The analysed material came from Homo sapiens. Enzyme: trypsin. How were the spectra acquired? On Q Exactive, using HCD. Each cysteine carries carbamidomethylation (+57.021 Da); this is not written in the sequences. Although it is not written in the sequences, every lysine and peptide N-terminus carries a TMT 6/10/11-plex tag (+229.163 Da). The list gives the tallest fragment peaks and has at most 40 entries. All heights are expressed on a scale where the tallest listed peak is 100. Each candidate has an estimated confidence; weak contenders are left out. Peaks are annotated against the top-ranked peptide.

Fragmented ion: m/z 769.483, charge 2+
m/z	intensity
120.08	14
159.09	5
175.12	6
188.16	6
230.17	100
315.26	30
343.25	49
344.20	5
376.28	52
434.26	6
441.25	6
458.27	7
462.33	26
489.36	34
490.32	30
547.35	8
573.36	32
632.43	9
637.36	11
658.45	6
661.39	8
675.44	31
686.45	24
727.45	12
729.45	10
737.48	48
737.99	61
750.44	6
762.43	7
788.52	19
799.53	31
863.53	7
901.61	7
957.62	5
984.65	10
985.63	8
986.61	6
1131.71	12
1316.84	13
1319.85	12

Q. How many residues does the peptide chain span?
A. Number of residues: 8.

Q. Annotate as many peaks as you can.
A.
m/z 120.08: imm F
m/z 159.09: imm W
m/z 230.17: intact tag
m/z 315.26: a1
m/z 343.25: b1
m/z 376.28: y1
m/z 462.33: a2
m/z 489.36: y2
m/z 490.32: b2
m/z 573.36: b3-CH4SO
m/z 637.36: b3
m/z 675.44: y3
m/z 686.45: b4-CH4SO
m/z 737.48: parent-CH4SO²⁺
m/z 737.99: parent-CH4SO²⁺ 13C
m/z 750.44: b4
m/z 788.52: y4
m/z 799.53: b5-CH4SO
m/z 863.53: b5
m/z 901.61: y5
m/z 984.65: y6-CH4SO
m/z 1131.71: y7-CH4SO

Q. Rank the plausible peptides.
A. LFM[Oxidation]ILWLK
Estimated probability: 99%